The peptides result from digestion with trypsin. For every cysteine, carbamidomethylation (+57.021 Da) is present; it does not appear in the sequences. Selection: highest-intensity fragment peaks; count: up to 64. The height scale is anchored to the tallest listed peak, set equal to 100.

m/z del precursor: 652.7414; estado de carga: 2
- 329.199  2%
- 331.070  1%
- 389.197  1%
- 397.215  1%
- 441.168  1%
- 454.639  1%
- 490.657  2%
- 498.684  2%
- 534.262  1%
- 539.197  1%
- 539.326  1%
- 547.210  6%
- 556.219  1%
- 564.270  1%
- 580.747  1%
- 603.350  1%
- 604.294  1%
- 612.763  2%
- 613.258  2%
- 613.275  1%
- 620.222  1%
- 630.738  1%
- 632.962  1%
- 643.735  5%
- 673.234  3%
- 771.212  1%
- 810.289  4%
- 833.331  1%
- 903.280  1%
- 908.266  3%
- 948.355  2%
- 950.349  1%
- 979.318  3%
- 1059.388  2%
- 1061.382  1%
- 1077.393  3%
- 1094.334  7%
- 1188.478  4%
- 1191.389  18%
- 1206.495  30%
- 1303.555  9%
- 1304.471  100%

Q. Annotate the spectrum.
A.
mz,ion
771.212,y5
908.266,y6 +H
454.639,y6²⁺
979.318,y7 +A
1094.334,y8 +D
1191.389,y9 +P
397.215,b4
534.262,b5 +H
673.234,y5-H3PO4
810.289,y6-H3PO4
441.168,y7-H3PO4²⁺
498.684,y8-H3PO4²⁺
547.210,y9-H3PO4²⁺
643.735,precursor-H2O²⁺
1304.471,precursor

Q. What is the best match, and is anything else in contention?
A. LPDAHS[Phospho]DY[Phospho]AR 99%

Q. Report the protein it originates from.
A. RNA-binding protein 14 (RBM14, Q96PK6), residues 638 to 647.

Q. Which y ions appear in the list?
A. y5, y6, y7, y8 and y9.

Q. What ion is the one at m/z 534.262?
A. Ion: b5. m/z: 534.262. Corresponds to the first 5 residues (LPDAH), charge 1+.

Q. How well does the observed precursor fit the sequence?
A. Against the calculated m/z of 652.7391, the error is +3.6 ppm.